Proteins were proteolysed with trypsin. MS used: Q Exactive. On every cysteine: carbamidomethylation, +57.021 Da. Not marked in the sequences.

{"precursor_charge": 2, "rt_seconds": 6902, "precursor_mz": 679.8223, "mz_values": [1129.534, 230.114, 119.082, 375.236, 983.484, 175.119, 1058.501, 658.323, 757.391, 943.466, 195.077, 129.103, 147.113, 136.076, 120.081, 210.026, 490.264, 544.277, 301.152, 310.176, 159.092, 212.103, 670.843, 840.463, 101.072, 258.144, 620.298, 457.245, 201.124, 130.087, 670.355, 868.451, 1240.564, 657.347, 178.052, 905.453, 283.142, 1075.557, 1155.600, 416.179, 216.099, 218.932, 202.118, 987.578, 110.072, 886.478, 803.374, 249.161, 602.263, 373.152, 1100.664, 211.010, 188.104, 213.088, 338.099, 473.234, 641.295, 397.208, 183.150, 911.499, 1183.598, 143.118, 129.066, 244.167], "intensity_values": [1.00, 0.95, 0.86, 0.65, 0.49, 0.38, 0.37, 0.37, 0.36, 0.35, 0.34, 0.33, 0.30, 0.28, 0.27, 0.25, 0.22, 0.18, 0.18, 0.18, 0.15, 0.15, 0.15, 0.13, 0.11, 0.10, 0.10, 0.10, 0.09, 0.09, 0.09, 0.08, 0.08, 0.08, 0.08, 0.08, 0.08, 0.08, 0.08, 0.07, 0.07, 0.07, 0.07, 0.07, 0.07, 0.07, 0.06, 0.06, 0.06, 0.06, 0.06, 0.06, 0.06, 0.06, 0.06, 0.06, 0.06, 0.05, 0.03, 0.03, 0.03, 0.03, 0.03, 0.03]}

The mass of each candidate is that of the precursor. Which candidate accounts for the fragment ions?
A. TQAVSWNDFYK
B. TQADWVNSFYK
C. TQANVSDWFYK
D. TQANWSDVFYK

B: TQADWVNSFYK. A count of matched b and y ions gives 7 for A, 13 for B, 7 for C and 7 for D.

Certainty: 0.99
Annotated peaks:
y9 1129.534
b2 230.114
y8 1058.501
y5 658.323
y6 757.391
y7 943.466
y1-18 129.103
y1 147.113
immonium Y 136.076
immonium F 120.081
y4 544.277
b3 301.152
y2 310.176
immonium W 159.092
b2-18 212.103
immonium Q 101.072
y10-18^2 620.298
y3 457.245
y1-17 130.087
y10-17 1240.564
b3-18 283.142
b4 416.179
a2 202.118
b5 602.263
int(ADW) 373.152
b2-17 213.088
y5-17 641.295